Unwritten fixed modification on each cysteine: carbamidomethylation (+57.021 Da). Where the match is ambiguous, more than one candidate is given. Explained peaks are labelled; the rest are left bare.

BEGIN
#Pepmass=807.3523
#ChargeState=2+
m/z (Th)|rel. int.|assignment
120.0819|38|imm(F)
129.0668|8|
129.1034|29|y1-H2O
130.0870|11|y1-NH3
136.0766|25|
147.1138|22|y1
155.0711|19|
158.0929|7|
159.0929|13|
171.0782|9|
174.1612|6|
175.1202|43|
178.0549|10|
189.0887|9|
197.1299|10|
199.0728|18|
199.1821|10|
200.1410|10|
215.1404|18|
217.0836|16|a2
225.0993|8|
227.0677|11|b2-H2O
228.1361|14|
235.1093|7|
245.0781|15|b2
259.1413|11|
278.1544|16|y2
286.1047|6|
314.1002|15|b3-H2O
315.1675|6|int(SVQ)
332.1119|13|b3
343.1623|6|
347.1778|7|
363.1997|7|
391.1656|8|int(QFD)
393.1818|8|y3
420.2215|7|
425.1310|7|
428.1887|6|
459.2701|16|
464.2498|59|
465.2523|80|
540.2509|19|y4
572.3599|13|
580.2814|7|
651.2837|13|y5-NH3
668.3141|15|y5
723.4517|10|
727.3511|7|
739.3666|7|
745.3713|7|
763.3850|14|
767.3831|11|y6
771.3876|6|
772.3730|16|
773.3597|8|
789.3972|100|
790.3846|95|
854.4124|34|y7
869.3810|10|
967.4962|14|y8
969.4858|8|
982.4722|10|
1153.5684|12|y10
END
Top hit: EDSEDALSVQFDMK (confidence 99%)
Modifications: none | Chemical formula: C67H104N16O28S | Precursor mass error: -1.6 ppm | Cleavages seen: 11 of 13 | Species: Homo sapiens | Measured neutral mass: 1612.690 Da

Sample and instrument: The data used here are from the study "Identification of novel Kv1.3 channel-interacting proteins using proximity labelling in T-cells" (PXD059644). Taxonomy: Homo sapiens. The sample: strain: Jurkat clone E6-1; material: cells; medium: RPMI-1640 with 10% FBS. Protein cleavage by trypsin. Spectrometer: Q Exactive. Charge deconvolution was applied to those fragments whose charge was readable.